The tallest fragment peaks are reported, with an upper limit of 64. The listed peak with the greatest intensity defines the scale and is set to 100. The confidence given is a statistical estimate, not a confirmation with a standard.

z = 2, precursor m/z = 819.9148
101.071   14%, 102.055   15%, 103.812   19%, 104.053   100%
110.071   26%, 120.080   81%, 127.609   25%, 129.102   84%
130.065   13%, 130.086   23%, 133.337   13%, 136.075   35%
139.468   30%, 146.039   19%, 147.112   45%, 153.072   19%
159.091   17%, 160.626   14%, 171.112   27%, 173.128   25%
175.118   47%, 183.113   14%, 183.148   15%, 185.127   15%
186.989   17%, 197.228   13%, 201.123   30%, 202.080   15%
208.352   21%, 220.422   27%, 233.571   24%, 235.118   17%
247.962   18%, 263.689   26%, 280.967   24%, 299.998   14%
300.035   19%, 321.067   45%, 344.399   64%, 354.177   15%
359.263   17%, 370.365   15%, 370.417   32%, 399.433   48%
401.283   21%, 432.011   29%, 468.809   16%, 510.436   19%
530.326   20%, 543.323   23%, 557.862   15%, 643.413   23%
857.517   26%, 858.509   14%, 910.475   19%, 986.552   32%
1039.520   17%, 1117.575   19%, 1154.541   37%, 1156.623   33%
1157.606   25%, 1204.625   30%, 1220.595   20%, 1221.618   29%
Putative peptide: IGNSLDEFM(ox)AWVLK [good]
Chemical formula: C75H115N17O22S; Calculated monoisotopic mass: 1637.8123 Da; Precursor error: +1.7 ppm; Matched intensity: 29%; Bonds covered: 6 of 13; Protein match: DNA polymerase (2, P03680); Location: 40-53; Order not fixed by the main ion series: I1-G2, N3-L5, F8-W11, V12-L13
Peaks accounted for: 102.055 [immonium E]; 104.053 [immonium M]; 120.080 [immonium F]; 129.102 [y(1)-H2O]; 130.086 [y(1)-NH3]; 147.112 [y(1)]; 159.091 [immonium W]; 171.112 [b(2)]; 354.177 [b(4)-H2O]; 359.263 [y(3)]; 910.475 [y(7)]; 1039.520 [y(8)]; 1154.541 [y(9)]

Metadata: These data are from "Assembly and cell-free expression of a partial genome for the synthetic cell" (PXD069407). A multicistronic plasmid carrying several genes relevant to a synthetic cell, forming a partial minimal genome, was expressed in the recombinant PURE cell-free system. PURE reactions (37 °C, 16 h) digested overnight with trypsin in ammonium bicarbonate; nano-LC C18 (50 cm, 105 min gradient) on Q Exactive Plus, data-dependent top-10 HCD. The sample: material: cell-free expression reaction (PURE system); time: 16 h at 37 °C; extract: tryptic digest. Proteolytic enzyme: trypsin.